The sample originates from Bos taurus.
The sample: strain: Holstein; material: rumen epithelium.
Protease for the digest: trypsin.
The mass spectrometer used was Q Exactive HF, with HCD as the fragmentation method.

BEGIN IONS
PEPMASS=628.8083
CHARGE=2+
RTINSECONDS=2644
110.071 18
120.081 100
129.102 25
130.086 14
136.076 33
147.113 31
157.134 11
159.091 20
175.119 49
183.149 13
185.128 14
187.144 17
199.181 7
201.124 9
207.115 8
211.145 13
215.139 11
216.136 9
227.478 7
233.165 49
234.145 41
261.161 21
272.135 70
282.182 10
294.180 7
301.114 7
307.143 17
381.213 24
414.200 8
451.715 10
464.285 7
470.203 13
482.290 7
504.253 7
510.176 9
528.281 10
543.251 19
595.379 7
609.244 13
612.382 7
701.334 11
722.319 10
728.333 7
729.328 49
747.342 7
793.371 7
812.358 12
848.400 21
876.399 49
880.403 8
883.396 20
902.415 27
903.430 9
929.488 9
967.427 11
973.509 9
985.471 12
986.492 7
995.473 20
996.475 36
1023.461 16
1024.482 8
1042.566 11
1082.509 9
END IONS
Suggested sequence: RDAEAWFFSK, probability 99%
Monoisotopic mass: 1255.5986 Da
Precursor mass error: +2.8 ppm
Intensity explained: 47%
Bond coverage: 6 of 9
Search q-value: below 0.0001
Protein match: KRT15 protein (KRT15, Q17QL7)
Position in protein: 289-298
Organism: Bos taurus
Order not shown by the fragments: R1-D2, A3-A5
Assigned peaks: 147.11 = y1; 234.15 = y2; 381.21 = y3; 528.28 = y4; 985.47 = y8; 272.14 = b2; 543.25 = b5; 729.33 = b6; 876.40 = b7; 1023.46 = b8; 129.10 = y1-H2O; 130.09 = y1-NH3; 216.14 = y2-H2O; 701.33 = a6; 848.40 = a7; 995.47 = a8; 120.08 = immonium F; 159.09 = immonium W